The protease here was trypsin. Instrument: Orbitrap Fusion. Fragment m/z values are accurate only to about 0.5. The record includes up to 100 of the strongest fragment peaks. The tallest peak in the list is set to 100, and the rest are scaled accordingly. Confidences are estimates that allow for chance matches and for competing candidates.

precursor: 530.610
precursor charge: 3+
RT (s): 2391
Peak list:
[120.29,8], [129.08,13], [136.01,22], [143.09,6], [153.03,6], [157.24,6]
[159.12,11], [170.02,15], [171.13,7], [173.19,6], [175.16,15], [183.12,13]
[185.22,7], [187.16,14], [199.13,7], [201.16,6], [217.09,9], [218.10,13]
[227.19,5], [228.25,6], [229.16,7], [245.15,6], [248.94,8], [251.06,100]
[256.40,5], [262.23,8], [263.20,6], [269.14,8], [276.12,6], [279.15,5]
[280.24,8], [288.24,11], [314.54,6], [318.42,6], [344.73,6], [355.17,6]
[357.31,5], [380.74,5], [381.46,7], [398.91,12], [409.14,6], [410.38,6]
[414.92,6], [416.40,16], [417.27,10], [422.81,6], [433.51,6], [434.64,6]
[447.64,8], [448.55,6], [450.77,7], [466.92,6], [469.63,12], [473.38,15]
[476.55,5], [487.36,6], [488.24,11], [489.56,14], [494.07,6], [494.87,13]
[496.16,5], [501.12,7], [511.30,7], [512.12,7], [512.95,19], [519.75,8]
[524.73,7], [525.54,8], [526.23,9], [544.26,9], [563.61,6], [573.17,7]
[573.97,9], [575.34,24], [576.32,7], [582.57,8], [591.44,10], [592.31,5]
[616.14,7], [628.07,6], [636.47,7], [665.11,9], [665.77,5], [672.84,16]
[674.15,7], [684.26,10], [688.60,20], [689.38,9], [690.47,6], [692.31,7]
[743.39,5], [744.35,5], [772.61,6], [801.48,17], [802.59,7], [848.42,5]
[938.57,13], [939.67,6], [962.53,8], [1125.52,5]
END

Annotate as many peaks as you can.
m/z 175.16: y1
m/z 288.24: y2
m/z 488.24: y4
m/z 575.34: y5
m/z 344.73: y6^2+
m/z 801.48: y7
m/z 938.57: y8
m/z 469.63: y8^2+
m/z 591.44: y10^2+
m/z 672.84: y11^2+
m/z 409.14: b3
m/z 218.10: a2
m/z 136.01: Y immonium
m/z 576.32: y5 isotope
m/z 802.59: y7 isotope
m/z 939.67: y8 isotope

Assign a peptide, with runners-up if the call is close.
NMYDQHLLSSILR [almost certain]

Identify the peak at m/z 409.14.
The peak at m/z 409.14 comes from b3, that is, the first 3 residues (NMY), charge 1+.

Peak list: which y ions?
y1, y2, y4, y5, y6, y7, y8, y10 and y11.

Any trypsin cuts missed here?
Count: 0.

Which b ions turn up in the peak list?
b3.